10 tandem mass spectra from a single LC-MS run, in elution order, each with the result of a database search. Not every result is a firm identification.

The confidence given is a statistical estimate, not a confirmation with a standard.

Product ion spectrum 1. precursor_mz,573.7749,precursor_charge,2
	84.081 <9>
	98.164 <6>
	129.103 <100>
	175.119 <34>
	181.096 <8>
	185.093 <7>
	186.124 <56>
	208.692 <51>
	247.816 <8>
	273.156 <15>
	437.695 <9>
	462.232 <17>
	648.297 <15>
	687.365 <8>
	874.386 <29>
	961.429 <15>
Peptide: GKSPEADTADR [fairly high, 90%]
Error: +3.5 ppm
Matched intensity: 53%
Fragment matches:
84.081,Imm-K-NH3
175.119,y1
185.093,SP internal
186.124,b2
273.156,b3
437.695,y8^2+
462.232,y4
648.297,y6
874.386,y8
961.429,y9

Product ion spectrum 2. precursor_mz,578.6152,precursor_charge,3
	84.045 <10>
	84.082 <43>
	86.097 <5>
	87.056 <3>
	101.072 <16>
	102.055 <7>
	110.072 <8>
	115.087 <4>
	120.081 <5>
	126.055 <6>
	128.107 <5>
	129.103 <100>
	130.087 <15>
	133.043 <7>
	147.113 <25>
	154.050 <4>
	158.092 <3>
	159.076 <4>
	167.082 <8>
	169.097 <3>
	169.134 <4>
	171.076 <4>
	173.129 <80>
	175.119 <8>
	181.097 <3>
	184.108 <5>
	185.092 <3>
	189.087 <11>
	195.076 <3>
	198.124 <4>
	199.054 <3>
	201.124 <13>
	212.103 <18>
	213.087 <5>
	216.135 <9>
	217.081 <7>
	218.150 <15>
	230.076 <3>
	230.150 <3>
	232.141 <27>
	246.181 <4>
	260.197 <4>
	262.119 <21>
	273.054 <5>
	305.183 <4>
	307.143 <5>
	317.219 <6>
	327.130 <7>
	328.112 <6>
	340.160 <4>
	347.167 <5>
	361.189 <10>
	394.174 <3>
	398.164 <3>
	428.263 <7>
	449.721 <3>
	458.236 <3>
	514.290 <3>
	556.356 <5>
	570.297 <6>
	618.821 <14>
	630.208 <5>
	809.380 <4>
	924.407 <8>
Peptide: GTPNQPPNQEDKPGVR [medium, 70%]
Fragment matches:
84.045,Imm-E-H2O
84.082,Imm-K-NH3
87.056,Imm-N
101.072,Imm-Q
102.055,Imm-E
158.092,y1-NH3
159.076,b2
175.119,y1
428.263,y4
556.356,y5
570.297,y10^2+
618.821,y11^2+

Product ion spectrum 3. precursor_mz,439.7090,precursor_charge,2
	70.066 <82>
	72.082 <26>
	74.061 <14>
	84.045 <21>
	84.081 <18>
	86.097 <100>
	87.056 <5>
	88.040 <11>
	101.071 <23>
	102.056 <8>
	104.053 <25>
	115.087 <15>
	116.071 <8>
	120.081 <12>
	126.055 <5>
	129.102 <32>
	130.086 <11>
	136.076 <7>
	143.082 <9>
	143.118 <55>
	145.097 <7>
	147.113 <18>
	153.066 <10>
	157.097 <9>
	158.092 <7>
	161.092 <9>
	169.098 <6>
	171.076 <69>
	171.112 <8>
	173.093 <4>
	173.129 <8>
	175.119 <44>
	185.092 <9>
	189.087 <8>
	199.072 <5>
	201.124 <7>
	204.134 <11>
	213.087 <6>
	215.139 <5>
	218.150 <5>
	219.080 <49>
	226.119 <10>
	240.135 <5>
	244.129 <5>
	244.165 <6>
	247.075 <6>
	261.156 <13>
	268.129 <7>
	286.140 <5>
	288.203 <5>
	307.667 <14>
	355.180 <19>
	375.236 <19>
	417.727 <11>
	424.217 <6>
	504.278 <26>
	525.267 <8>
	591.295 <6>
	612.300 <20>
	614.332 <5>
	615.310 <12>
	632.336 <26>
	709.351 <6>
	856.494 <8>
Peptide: DMQESIR [fairly high, 90%]
Error: +8.1 ppm
Matched intensity: 39%
Fragment matches:
84.045,Imm-E-H2O
86.097,Imm-L/I
88.040,a1
101.071,Imm-Q
102.056,Imm-E
104.053,Imm-M
158.092,y1-NH3
175.119,y1
219.080,a2
244.129,y4-NH3^2+
247.075,b2
288.203,y2
307.667,y5-H2O^2+
375.236,y3
504.278,y4
614.332,y5-H2O
615.310,y5-NH3
632.336,y5

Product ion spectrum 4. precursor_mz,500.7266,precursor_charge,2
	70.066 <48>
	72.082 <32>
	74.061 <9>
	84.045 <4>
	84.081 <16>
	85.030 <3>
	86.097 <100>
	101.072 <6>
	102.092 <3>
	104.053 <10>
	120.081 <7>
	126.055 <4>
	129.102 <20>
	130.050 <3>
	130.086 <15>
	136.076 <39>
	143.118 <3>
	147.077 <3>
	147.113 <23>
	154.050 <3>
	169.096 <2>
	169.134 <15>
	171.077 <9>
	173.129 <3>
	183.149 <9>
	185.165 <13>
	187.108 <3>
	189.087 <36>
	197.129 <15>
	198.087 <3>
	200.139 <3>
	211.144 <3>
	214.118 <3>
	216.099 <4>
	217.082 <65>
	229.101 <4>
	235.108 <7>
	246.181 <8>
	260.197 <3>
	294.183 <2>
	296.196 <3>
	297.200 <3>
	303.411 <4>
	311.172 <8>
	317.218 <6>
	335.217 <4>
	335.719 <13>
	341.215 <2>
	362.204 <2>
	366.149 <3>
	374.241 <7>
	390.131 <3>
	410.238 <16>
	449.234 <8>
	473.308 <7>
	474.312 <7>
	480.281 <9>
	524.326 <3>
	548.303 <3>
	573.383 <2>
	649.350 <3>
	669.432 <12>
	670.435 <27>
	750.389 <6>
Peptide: [Gln->pyro-Glu]-QDYMYAVK [medium, 75%]
Fragment matches:
72.082,Imm-V
84.045,a1
84.081,Imm-K-NH3
101.072,Imm-Q
104.053,Imm-M
129.102,y1-H2O
130.086,y1-NH3
136.076,Imm-Y
147.113,y1
246.181,y2
317.218,y3
366.149,MYA internal
390.131,b3
480.281,y4

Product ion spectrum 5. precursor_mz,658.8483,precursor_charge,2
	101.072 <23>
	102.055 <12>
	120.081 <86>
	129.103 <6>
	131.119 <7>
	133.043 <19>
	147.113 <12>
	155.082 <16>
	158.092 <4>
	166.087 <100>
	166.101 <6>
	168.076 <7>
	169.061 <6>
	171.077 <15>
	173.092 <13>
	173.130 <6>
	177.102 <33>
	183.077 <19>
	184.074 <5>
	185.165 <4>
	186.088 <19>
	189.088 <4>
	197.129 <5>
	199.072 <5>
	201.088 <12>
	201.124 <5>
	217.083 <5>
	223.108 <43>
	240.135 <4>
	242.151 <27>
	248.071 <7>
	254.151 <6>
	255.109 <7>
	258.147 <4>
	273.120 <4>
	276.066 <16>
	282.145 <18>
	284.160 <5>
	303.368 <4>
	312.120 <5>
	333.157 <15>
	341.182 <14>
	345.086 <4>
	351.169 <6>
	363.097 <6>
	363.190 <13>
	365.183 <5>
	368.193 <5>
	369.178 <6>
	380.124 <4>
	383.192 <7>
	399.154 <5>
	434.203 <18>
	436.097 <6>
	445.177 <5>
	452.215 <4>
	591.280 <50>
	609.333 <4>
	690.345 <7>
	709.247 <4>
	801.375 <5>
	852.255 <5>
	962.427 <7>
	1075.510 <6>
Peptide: QGSLIQVPMSEK [fairly high, 90%]
Error: +1.1 ppm
Matched intensity: 24%
Fragment matches:
101.072,a1
102.055,Imm-E
129.103,y1-H2O
147.113,y1
158.092,a2
168.076,b2-H2O
169.061,b2-NH3
186.088,b2
255.109,b3-H2O
258.147,y2-H2O
273.120,b3
363.190,y3
368.193,b4-H2O
369.178,b4-NH3
445.177,PMSE internal
591.280,y5
609.333,b6-H2O
690.345,y6
801.375,y7-NH3

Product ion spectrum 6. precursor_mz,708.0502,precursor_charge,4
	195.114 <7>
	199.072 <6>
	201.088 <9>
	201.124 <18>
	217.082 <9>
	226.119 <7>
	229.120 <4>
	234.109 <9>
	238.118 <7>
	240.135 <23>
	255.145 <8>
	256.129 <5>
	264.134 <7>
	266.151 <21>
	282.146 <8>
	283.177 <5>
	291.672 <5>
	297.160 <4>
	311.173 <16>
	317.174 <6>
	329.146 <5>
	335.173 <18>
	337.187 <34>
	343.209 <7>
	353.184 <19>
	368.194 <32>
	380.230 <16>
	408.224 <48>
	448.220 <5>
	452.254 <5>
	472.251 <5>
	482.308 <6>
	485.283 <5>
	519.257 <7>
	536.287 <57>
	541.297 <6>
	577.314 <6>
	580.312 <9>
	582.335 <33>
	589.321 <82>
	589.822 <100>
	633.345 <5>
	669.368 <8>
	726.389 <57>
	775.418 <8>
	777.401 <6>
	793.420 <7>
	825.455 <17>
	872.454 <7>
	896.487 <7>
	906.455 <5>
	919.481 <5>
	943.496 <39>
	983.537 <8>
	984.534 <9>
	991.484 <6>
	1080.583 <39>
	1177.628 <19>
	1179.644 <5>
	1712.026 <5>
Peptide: unassigned

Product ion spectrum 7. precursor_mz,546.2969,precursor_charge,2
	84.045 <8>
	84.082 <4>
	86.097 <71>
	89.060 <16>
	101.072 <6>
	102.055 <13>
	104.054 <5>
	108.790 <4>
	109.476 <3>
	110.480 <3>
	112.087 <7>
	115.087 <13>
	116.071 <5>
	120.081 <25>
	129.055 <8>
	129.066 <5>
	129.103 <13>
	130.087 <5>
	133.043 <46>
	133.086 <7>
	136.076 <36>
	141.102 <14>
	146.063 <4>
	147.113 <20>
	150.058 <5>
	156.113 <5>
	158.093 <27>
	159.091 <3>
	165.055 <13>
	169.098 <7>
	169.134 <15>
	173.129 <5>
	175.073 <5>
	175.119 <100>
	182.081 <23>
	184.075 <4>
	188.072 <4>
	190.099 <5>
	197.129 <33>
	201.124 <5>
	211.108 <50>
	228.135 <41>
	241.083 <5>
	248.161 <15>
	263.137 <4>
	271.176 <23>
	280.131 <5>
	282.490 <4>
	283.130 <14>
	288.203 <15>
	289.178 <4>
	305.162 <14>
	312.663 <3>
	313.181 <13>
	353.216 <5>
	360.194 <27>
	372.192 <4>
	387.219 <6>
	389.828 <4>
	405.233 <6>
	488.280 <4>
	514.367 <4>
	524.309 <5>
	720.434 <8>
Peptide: no peptide assigned

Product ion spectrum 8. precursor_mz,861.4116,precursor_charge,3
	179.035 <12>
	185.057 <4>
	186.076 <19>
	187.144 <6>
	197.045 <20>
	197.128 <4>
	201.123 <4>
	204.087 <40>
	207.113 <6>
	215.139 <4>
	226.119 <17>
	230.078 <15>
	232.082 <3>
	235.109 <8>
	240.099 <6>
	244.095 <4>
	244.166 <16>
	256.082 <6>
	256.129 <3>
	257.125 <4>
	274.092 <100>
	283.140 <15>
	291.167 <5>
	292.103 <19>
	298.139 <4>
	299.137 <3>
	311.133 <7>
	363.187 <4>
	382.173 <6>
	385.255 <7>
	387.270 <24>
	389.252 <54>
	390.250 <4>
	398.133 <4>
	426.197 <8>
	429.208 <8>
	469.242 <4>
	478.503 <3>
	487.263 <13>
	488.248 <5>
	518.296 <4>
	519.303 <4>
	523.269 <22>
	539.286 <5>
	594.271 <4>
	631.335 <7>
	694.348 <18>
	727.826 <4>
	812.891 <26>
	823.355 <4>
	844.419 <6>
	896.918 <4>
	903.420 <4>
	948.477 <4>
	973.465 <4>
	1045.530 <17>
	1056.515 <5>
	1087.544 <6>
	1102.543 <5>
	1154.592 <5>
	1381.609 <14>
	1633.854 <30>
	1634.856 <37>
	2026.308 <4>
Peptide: unknown

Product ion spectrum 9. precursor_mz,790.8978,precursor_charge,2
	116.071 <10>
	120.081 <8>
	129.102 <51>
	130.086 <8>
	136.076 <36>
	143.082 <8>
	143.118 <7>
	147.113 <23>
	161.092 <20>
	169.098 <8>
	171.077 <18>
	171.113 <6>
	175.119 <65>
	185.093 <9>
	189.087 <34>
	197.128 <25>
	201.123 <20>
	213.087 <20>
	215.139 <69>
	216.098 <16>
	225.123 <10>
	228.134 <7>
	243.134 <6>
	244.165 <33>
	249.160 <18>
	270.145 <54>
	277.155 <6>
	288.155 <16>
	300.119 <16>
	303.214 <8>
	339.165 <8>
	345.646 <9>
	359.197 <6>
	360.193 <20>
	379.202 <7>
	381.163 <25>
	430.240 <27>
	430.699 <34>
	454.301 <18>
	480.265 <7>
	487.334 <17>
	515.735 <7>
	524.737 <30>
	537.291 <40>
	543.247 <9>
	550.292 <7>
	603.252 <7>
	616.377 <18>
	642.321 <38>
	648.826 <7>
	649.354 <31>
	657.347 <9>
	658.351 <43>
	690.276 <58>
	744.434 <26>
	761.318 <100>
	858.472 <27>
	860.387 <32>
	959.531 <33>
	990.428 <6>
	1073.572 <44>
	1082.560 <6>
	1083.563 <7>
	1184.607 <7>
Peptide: no confident match

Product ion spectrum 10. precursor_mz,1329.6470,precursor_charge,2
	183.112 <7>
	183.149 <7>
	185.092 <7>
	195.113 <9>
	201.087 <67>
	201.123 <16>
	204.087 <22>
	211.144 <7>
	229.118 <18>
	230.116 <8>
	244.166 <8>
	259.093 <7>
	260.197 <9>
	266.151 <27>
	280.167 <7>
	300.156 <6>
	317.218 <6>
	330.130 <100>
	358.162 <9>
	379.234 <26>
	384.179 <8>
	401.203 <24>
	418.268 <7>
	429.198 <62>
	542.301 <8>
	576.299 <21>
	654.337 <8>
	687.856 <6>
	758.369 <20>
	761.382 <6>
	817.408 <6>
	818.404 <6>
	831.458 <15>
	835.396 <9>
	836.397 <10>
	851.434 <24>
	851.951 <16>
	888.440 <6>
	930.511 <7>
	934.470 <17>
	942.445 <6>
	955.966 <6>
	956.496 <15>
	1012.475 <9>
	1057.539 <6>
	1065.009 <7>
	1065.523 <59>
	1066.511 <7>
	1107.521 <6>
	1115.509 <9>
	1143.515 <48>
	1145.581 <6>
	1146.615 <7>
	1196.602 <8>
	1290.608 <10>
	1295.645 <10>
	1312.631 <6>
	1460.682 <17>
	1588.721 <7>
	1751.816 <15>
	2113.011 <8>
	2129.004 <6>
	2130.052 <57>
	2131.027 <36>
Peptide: not identified
Some peaks fit a peptide that may have been co-isolated: AEEVVPPALYQFSQYVC[Carbamidomethyl]EQTGLK (2+), giving b2 201.087, y2 260.197, y3 317.218, b3 330.130, y4 418.268, b4 429.198, y7 835.396, y8 934.470

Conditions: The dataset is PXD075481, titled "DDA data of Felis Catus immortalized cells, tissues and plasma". Biological source: Felis catus. Experimental condition: material: brain tissue; health: healthy. The peptides come from proteins digested with trypsin. Note that the data were acquired on Q Exactive HF with HCD fragmentation.